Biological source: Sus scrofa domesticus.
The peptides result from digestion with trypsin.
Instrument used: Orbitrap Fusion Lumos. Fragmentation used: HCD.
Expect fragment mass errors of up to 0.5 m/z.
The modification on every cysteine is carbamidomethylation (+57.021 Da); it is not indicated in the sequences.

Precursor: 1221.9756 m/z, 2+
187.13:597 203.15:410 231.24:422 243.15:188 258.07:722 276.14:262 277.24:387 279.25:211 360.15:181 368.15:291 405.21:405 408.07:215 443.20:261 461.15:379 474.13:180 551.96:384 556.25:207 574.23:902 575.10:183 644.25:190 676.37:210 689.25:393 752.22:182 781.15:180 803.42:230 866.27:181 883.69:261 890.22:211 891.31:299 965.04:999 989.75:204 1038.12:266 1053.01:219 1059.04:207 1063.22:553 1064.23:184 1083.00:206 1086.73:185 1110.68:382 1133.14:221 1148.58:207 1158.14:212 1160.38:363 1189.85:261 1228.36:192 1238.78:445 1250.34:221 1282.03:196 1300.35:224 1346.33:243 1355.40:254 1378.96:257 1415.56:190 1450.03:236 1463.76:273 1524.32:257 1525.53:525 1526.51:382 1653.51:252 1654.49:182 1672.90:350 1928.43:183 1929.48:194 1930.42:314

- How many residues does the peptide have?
  Peptide length = 21 residues.

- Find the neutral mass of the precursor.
  Take the m/z, subtract 1.00728, multiply what remains by 2, and you get 2441.937 Da.

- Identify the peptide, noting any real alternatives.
  VMETLDSDGDGECDFQEFMAF
How sure: firm

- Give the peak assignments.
  574.23	b5
231.24	b2
203.15	a2
689.25	b6
461.15	b4
891.31	b8
368.15	y3
443.20	b4-H2O
1653.51	b15-H2O
556.25	b5-H2O
644.25	y5
575.10	b5 iso1
1654.49	b15-H2O iso1
360.15	b3

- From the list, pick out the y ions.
  y3 and y5.